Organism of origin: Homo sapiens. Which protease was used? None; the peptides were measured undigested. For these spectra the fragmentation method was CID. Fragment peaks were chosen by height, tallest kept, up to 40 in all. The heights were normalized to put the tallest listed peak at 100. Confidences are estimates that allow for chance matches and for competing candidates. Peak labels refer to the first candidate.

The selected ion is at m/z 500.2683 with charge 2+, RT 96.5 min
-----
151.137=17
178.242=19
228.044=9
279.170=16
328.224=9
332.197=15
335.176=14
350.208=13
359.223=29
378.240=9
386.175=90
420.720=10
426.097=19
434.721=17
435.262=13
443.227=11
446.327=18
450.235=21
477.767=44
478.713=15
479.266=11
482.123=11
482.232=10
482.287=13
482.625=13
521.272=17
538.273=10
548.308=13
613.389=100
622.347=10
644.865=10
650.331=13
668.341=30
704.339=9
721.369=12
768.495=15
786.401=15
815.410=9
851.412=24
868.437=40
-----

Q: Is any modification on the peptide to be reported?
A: No, there is none to report.

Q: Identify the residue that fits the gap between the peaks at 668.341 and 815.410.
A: Measured gap 147.069 versus residue mass 147.068: a match to phenylalanine (F).

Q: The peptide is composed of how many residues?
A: The peptide has 9 residues.

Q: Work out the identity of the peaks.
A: y2+ (279.170), y3+ (350.208), y5+ (521.272), y6+ (668.341), y7+ (815.410), b3+ (332.197), b4+ (479.266), b6+ (650.331), b7+ (721.369), b8+ (868.437), b7-NH3+ (704.339), b8-NH3+ (851.412)

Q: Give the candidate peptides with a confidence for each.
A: ALFFGNAFI [99%]

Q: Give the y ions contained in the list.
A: y2, y3, y5, y6 and y7.

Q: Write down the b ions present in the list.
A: b3, b4, b6, b7 and b8.

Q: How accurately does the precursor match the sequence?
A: Computed m/z 500.2686, giving -0.5 ppm error.